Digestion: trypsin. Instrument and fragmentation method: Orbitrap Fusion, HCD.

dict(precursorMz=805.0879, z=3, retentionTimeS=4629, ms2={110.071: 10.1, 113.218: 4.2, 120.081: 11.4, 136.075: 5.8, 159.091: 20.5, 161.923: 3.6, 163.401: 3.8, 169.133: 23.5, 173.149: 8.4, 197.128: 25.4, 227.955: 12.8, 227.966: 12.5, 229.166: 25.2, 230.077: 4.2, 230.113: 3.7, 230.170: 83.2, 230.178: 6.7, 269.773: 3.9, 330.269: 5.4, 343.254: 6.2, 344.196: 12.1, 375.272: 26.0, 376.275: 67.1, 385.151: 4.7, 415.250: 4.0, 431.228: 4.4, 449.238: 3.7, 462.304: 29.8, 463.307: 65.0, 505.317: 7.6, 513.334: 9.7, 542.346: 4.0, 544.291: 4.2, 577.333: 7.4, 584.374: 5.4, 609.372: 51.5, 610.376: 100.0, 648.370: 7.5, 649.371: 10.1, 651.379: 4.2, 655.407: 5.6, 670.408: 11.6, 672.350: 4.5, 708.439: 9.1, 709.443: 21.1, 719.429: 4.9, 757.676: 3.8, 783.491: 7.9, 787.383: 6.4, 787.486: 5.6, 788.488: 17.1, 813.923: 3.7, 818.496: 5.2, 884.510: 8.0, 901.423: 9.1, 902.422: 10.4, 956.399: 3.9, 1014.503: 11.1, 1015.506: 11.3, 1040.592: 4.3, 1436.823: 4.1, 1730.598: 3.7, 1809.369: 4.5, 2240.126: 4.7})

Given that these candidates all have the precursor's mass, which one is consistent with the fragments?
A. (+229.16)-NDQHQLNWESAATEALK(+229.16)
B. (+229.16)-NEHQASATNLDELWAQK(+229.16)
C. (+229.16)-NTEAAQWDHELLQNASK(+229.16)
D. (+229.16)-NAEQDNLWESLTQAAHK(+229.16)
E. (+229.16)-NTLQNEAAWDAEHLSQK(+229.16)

D; (+229.16)-NAEQDNLWESLTQAAHK(+229.16).

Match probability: 0.99
Peak assignments: 376.275 [y1], 513.334 [y2], 584.374 [y3], 655.407 [y4], 884.510 [y6], 415.250 [b2], 544.291 [b3], 672.350 [b4], 787.383 [b5], 901.423 [b6], 1014.503 [b7], 110.071 [imm H], 159.091 [imm W], 230.170 [whole tag], 902.422 [b6 M+1], 1015.506 [b7 M+1]